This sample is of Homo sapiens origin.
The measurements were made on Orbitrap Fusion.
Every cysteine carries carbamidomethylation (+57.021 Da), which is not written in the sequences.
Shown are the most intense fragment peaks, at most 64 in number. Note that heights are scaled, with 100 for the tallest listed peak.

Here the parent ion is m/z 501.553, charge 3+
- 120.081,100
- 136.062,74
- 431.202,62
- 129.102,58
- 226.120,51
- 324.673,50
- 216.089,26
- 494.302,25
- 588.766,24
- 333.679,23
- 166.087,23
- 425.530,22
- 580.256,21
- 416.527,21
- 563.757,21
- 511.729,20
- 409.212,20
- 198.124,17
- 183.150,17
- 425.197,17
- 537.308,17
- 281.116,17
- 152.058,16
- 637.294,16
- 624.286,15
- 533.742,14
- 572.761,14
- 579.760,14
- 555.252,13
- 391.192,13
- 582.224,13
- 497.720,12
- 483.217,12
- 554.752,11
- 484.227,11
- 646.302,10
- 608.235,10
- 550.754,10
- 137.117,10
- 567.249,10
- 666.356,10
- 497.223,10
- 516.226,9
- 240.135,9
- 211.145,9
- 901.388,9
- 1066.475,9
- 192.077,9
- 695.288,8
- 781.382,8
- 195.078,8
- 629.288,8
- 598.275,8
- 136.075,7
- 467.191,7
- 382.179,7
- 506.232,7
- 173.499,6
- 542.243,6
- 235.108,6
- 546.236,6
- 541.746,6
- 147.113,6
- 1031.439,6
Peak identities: {"y(1) +F": 166.09, "y(2) +D": 281.12, "y(3) +K": 409.21, "y(4) +K": 537.31, "y(5) +E": 666.36, "y(5)++": 333.68, "y(6) +D": 781.38, "y(6)++": 391.19, "y(11)++": 695.29, "b(2) +LP": 211.15, "y(5)-H2O++": 324.67, "y(8)-H3PO4++": 483.22, "y(9)-H3PO4": 1066.48, "y(9)-H3PO4++": 533.74, "y(11)-H3PO4++": 646.30, "a(2)": 183.15, "immonium F": 120.08}
Candidate: LPQTS[+79.9663]DDEKKDF
Probability: 95%
Not ruled out: LPQT[+79.9663]SDDEKKDF (5%)
Calculated mass: 1501.6338 Da; Intensity explained: 32%; Bond coverage: 8 of 11; Protein: SRA stem-loop-interacting RNA-binding protein, mitochondrial (SLIRP, Q9GZT3); Species: Homo sapiens; Observed mass: 1501.637 Da; Order taken from the database: Q3-D6